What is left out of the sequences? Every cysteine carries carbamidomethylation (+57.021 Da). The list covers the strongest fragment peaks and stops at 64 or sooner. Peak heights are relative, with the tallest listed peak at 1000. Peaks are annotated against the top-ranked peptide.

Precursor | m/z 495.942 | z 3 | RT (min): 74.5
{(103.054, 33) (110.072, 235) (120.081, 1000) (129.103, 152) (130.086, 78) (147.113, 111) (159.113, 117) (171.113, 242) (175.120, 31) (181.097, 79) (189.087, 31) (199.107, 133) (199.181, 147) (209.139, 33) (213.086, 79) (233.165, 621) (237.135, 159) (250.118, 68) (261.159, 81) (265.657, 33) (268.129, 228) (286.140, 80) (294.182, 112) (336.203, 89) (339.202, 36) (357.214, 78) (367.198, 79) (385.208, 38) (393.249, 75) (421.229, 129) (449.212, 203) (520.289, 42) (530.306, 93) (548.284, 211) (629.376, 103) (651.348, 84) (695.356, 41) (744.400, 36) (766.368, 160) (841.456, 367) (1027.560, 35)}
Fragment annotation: imm. H (110.07), imm. F (120.08), y1-H2O (129.10), y1-NH3 (130.09), y1 (147.11), int. PT-CO (171.11), int. PT-H2O (181.10), int. TS (189.09), int. PT (199.11), int. VH-CO (209.14), int. PD (213.09), a2 (233.17), int. VH (237.14), b2 (261.16), y4++ (265.66), int. PTS-H2O (268.13), int. PTS (286.14), y2 (294.18), int. VHV (336.20), int. PTSV (385.21), y3 (393.25), y7++ (421.23), int. PDVH (449.21), y4 (530.31), int. PDVHV (548.28), y5 (629.38), y6 (744.40), y7 (841.46), y9 (1027.56)
Proposed peptide: FIPTSVPDVHVFK 99%
Modified residues: none; Molecular formula: C72H108N16O18; Matched intensity: 84%; Cleavages seen: 9 of 12; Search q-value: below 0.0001; Organism: Toxoplasma gondii; Order taken from the database: F1-I2, P3-T4, S5-V6

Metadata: This one is from Toxoplasma gondii RH. Sample details: strain: RH; material: tachyzoites (purified from human foreskin fibroblasts); treatment: biotin 160 µM; time: 18 h; medium: D10 medium on human foreskin fibroblasts; extract: streptavidin pull-down of biotinylated proteins, on-bead trypsin digest. Digestion protease: trypsin. Run on Q Exactive.